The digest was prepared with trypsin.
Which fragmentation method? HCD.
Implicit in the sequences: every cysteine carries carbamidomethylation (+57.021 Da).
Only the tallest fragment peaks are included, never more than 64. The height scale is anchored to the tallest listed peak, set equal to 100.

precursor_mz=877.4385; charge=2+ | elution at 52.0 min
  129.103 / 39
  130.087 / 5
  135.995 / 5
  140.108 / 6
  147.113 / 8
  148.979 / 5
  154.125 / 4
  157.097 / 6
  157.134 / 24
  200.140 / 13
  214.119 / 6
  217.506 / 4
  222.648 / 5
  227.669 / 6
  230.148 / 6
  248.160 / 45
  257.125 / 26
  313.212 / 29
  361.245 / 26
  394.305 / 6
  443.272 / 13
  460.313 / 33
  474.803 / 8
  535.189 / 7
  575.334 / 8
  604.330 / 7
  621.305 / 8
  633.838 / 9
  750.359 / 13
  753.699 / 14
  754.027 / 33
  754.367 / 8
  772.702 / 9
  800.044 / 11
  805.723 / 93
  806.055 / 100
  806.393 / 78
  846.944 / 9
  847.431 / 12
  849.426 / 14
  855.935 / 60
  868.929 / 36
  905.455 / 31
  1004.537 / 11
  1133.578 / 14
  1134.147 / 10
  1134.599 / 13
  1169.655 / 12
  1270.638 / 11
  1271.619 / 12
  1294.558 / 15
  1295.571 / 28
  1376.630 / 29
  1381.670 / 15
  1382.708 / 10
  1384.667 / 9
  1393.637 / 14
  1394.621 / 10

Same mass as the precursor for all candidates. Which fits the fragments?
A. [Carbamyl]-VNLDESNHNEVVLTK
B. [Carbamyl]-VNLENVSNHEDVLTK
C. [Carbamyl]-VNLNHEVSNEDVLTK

C.

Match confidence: confident
Peaks accounted for:
- y14 2+, 806.393
- y2, 248.160
- y1-H2O, 129.103
- parent-NH3 2+, 868.929
- y4, 460.313
- y8, 905.455
- b12-NH3, 1376.630
- b2, 257.125
- y3, 361.245
- b11, 1294.558
- y10, 1133.578
- b12, 1393.637
- b7, 849.426
- b6, 750.359
- y9, 1004.537
- y11, 1270.638
- y12, 1384.667
- y5, 575.334
- y1, 147.113
- b5, 621.305
- y2-H2O, 230.148
- y1-NH3, 130.087